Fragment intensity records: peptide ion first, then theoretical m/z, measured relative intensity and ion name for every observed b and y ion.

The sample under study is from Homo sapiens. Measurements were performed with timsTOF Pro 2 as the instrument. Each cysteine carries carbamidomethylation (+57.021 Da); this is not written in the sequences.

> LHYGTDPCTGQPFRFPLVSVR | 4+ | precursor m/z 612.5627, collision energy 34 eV
```text
m/z 251.150, h 20, ann b2
m/z 335.716, h 48, ann y6^2
m/z 361.219, h 51, ann y3
m/z 414.214, h 67, ann b3
m/z 460.288, h 46, ann y4
m/z 471.235, h 44, ann b4
m/z 560.835, h 64, ann y9^2
m/z 572.283, h 60, ann b5
m/z 609.361, h 81, ann y10^2
m/z 670.425, h 44, ann y6
m/z 673.391, h 59, ann y11^2
m/z 687.310, h 76, ann b6
m/z 701.901, h 65, ann y12^2
m/z 752.425, h 94, ann y13^2
m/z 784.362, h 64, ann b7
m/z 817.493, h 43, ann y7
m/z 832.440, h 66, ann y14^2
m/z 880.967, h 63, ann y15^2
m/z 889.409, h 100, ann b15^2
m/z 944.393, h 63, ann b8
m/z 1102.462, h 40, ann b10
m/z 1230.521, h 41, ann b11
```

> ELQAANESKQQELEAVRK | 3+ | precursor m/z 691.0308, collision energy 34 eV
```text
m/z 473.319, h 100, ann y4
m/z 602.362, h 64, ann y5
m/z 658.370, h 63, ann y11^2
m/z 678.823, h 62, ann b12^2
m/z 715.446, h 55, ann y6
m/z 722.891, h 98, ann y12^2
m/z 756.352, h 28, ann b7
m/z 779.913, h 72, ann y13^2
m/z 815.431, h 42, ann y14^2
m/z 850.950, h 53, ann y15^2
m/z 914.979, h 54, ann y16^2
m/z 1100.606, h 9, ann y9
```

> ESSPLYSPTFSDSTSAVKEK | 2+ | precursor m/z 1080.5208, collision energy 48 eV
```text
m/z 677.314, h 95, ann b6
m/z 762.436, h 74, ann y7
m/z 764.346, h 100, ann b7
m/z 962.447, h 65, ann b9
m/z 1051.527, h 74, ann y10
m/z 1396.695, h 28, ann y13
```

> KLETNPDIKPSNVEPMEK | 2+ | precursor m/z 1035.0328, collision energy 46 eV
```text
m/z 504.249, h 67, ann y4
m/z 586.320, h 41, ann b5
m/z 846.403, h 100, ann y7
m/z 911.483, h 34, ann b8
m/z 1030.487, h 68, ann y9
m/z 1039.578, h 60, ann b9
m/z 1436.774, h 77, ann b13
```